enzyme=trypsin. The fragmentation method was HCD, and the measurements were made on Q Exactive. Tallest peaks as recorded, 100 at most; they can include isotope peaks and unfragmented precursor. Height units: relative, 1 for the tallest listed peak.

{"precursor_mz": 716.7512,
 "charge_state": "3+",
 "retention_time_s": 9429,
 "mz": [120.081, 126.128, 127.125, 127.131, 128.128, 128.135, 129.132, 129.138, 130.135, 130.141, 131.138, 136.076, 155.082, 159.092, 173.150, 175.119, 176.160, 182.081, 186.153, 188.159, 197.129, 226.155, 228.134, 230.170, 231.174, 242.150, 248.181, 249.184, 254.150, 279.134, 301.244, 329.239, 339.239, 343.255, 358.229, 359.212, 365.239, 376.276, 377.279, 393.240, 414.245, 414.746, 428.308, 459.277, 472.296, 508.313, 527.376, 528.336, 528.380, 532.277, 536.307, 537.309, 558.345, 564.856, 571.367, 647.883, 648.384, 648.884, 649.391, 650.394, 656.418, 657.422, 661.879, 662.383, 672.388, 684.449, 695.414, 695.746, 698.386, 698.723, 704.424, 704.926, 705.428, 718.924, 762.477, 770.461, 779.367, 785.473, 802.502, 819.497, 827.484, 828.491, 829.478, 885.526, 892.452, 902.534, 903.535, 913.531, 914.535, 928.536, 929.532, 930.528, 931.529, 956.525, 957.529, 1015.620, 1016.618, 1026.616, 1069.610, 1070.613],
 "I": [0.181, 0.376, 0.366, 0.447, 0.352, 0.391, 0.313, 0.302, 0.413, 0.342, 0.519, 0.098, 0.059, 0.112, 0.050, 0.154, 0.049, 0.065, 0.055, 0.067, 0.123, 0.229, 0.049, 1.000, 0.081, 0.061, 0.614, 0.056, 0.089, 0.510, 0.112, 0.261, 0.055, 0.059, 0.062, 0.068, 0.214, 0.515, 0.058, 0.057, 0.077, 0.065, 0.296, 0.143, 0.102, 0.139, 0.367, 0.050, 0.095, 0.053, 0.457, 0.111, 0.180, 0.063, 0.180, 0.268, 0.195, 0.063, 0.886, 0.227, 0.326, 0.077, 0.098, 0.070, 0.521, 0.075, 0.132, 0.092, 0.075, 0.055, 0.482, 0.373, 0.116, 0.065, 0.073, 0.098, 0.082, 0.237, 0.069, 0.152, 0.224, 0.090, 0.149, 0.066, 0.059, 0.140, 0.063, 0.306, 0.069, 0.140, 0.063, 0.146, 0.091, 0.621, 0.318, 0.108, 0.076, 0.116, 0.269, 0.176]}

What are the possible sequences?
[TMT6plex]-VVVENGELIM[Oxidation]GILC[Carbamidomethyl]K[TMT6plex]
P(correct): 0.90

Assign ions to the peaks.
reporter 126.128, reporter 127.125, reporter 127.131, reporter 128.128, reporter 128.135, reporter 129.132, reporter 129.138, reporter 130.135, reporter 130.141, reporter 131.138, cleaved tag 230.170, cleaved tag+i 231.174, a_1 301.244, b_1 329.239, y_1 376.276, y_1+i 377.279, b_2 428.308, b_3 527.376, b_3+i 528.380, y_2 536.307, y_2+i 537.309, y_3 649.391, y_3+i 650.394, b_4 656.418, b_4+i 657.422, p-CH4SO³⁺ 695.414, p-CH4SO³⁺+i 695.746, y_4 762.477, b_5 770.461, y_5 819.497, b_6 827.484, b_6+i 828.491, y_6-CH4SO 902.534, y_6-CH4SO+i 903.535, a_7 928.536, a_7+i 929.532, b_7 956.525, b_7+i 957.529, y_7-CH4SO 1015.620, y_7-CH4SO+i 1016.618, b_8 1069.610, b_8+i 1070.613

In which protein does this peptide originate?
DNA-directed RNA polymerase II subunit RPB1 (POLR2A, P24928), residues 628 to 642.

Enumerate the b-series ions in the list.
b1, b2, b3, b4, b5, b6, b7 and b8.